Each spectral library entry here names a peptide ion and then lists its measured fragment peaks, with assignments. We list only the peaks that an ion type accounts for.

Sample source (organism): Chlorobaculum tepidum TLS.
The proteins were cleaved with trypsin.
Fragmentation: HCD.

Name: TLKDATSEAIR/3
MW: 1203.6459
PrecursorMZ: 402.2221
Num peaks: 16
185.1283 186 internal AI
187.1439 851 a2
215.1389 186 b2
217.0815 105 internal SE
271.1761 165 y2-NH3
288.2031 324 y2
315.1663 135 internal KDA
342.2138 166 y3-NH3
359.2404 999 y3
458.2615 182 b4
470.2723 140 y4-H2O
488.2828 472 y4
529.2986 153 b5
575.3157 769 y5
747.3991 118 y7
862.4247 235 y8
ID confidence: secure